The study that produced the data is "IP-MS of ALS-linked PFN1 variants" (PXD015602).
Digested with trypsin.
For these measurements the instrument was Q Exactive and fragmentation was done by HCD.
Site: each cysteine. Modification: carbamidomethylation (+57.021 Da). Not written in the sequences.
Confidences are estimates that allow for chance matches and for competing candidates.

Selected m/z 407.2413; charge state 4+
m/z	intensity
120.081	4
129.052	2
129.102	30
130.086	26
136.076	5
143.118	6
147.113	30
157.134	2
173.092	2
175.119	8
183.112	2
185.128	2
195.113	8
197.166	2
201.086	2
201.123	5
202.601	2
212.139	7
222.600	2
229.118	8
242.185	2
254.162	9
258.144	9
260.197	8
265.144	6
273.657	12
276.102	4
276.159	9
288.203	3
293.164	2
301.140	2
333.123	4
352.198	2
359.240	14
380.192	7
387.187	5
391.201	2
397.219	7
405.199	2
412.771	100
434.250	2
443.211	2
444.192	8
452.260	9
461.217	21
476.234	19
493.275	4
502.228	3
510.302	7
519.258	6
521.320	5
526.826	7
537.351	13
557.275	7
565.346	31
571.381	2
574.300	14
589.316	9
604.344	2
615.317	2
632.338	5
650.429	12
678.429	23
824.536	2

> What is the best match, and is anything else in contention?
KM(ox)QGILDPRPTIIK - very high, 99%

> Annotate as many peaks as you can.
129.102 = y1-H2O, 130.086 = y1-NH3, 147.113 = y1, 202.601 = b3++, 212.139 = b2-CH4SO, 222.600 = b4-NH3++, 242.185 = y2-H2O, 260.197 = y2, 333.123 = internal M(ox)QG, 397.219 = b4-CH4SO, 412.771 = y7++, 443.211 = b4-H2O, 444.192 = b4-NH3, 452.260 = internal PRPT, 461.217 = b4, 510.302 = b5-CH4SO, 526.826 = y9++, 557.275 = b5-NH3, 565.346 = internal PRPTI, 571.381 = y5, 574.300 = b5, 678.429 = internal PRPTII, 824.536 = y7

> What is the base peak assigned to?
The peak at m/z 412.771 is y7++: the last 7 residues (PRPTIIK), charge 2+.

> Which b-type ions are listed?
b3, b4 and b5.

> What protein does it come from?
Gephyrin (GPHN, Q9NQX3), residues 645 to 658.